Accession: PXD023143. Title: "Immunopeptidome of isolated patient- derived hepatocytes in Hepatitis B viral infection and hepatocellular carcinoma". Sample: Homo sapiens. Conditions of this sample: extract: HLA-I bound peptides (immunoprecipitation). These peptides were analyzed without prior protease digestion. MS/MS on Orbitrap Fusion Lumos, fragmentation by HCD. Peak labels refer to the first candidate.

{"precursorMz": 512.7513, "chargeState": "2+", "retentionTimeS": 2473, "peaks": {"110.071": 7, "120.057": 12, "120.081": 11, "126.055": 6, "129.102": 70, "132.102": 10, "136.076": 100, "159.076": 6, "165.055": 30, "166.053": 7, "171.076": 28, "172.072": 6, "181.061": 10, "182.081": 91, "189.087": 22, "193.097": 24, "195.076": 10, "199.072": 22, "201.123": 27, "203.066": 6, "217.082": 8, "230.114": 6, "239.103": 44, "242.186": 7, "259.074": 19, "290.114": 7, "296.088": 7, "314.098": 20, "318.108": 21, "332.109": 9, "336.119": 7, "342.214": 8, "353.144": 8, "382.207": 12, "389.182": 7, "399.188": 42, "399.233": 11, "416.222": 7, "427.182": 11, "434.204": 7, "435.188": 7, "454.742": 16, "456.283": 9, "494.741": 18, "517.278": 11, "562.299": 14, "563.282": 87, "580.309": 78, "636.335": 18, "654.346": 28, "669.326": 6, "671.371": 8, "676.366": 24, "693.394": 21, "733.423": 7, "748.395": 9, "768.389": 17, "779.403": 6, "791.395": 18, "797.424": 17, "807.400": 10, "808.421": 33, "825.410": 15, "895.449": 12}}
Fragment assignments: y1 182.08, y2 239.10, y3 353.14, y5 580.31, y6 693.39, y7 808.42, y8 895.45, b2 217.08, b3 332.11, y3-NH3 336.12, y4-H2O 434.20, y4-NH3 435.19, y5-NH3 563.28, y6-NH3 676.37, y7-NH3 791.40, b2-H2O 199.07, b3-H2O 314.10, b4-H2O 427.18, b6-H2O 654.35, b7-H2O 768.39, b8-H2O 825.41, a2 189.09, internal-NG 172.07, internal-SD 203.07, internal-IK 242.19, internal-KVN 342.21, internal-KVNG 399.23, internal-DIKV 456.28, imm Y 136.08
Candidate: ESDIKVNGY
Estimated confidence: high
Matched intensity: 58% | Backbone bonds with an ion: 7 of 8 | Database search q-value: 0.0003 | Protein match: Sortilin-related receptor (SORL1, Q92673) | Protein positions: 1770-1778 | Measured neutral mass: 1023.488 Da | Order not fixed by the main ion series: K5-V6